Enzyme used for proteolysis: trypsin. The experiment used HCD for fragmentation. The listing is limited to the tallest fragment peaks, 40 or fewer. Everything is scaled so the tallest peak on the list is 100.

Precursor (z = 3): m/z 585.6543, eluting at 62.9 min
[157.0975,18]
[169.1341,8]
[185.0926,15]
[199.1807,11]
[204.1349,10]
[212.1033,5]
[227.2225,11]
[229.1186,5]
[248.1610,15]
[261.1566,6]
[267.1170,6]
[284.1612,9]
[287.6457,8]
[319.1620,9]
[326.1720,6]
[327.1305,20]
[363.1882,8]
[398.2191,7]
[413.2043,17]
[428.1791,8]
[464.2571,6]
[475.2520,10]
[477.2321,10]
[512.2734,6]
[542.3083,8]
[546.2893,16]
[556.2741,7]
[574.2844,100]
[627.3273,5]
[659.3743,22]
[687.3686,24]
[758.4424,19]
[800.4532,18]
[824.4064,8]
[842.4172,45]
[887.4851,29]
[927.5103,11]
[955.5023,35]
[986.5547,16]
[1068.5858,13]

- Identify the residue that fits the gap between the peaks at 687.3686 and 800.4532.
  The difference is 113.0846, which corresponds to leucine or isoleucine (L/I), residue mass 113.0841.

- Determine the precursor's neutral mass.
  1753.941 Da, which is the difference m/z − 1.00728 multiplied by 3.

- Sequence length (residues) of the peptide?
  Length: 16 residues.

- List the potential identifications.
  {"LFHTQTGGILLPNDTK": "high, 99%"}

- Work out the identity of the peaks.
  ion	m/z
PN internal	212.10
y2	248.16
y5^2	287.65
PND internal	327.13
y3	363.19
b3	398.22
PNDT internal	428.18
y4	477.23
y5-18	556.27
y5	574.28
b5	627.33
y6	687.37
y7	800.45
b8-18	824.41
b8	842.42
a9	927.51
b9	955.50
b10	1068.59
Further peaks fit a co-eluting peptide: SPVEVLAGVDGK (2+, m/z 585.82): b2 185.09, y2 204.13, b3 284.16, y3 319.16, b4 413.20, y5 475.25, b5 512.27, y6 546.29, y7 659.37, y8 758.44, y9 887.49, y10 986.55